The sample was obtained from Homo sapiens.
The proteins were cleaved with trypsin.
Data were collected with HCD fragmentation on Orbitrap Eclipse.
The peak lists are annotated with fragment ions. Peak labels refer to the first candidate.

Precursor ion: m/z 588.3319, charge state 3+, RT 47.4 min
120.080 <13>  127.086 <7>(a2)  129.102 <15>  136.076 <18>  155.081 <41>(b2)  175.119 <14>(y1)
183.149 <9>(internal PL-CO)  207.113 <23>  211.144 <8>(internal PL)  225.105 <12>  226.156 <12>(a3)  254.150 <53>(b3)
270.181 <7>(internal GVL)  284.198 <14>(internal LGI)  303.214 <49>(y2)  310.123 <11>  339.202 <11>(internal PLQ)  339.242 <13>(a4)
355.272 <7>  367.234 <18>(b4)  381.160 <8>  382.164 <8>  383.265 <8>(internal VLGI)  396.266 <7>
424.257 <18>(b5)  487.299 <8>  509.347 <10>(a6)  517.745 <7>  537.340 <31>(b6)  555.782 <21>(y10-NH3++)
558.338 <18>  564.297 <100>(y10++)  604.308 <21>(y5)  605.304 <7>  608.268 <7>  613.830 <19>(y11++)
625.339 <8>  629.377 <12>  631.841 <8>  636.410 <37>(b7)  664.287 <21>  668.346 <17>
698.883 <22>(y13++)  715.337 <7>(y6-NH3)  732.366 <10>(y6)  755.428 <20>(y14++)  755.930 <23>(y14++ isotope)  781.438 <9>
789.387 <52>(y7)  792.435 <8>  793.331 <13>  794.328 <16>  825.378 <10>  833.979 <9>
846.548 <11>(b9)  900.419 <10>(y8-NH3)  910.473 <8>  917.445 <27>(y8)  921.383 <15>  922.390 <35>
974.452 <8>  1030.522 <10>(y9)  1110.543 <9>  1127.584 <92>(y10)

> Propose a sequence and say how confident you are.
PGVLGIVPLQGQGEDKR, near certain

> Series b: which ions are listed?
b2, b3, b4, b5, b6, b7 and b9.

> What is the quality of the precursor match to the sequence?
By calculation the m/z is 588.3319, which means an error of +0.1 ppm.

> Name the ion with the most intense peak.
Peak at m/z 564.297, assigned y10++: the last 10 residues (PLQGQGEDKR), charge 2+.

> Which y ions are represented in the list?
y1, y2, y5, y6, y7, y8, y9, y10, y11, y13 and y14.